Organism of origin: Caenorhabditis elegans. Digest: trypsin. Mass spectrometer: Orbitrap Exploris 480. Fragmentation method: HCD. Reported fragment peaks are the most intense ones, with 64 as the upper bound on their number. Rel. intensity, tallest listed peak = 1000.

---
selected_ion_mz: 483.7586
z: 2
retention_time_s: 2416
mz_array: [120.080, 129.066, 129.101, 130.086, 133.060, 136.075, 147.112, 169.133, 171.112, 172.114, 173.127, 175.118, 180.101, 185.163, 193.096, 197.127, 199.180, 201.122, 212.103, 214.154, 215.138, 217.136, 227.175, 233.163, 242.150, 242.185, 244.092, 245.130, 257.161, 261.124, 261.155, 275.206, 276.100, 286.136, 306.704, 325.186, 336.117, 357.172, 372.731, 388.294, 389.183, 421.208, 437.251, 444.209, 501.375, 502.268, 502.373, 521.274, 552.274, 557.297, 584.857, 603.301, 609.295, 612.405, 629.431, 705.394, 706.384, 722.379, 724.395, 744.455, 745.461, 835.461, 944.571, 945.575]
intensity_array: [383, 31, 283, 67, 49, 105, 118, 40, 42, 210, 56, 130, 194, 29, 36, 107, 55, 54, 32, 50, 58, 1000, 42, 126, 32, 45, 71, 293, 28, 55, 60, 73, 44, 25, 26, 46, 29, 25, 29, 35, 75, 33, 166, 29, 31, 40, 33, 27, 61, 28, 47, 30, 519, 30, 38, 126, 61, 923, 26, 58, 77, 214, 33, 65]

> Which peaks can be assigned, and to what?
{"175.118": "y1+ +R", "437.251": "y3+ +YV", "552.274": "y4+ +D", "609.295": "y5+ +G", "722.379": "y6+ +L", "835.461": "y7+ +L", "245.130": "b2+ +ML", "257.161": "y2-NH3+", "217.136": "a2+", "171.112": "LG internal", "199.180": "LL-CO internal", "227.175": "LL internal", "286.136": "LGD internal", "336.117": "GDY internal", "136.075": "immonium Y"}

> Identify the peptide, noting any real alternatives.
#1 MLLGDYVR (99%)

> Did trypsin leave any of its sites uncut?
There are none.

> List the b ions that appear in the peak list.
b2.

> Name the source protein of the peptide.
Cleavage and polyadenylation specificity factor subunit 3 (cpsf-3, Q95PY8), residues 104 to 111.

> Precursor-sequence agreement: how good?
+2.3 ppm, based on a calculated m/z of 483.7575.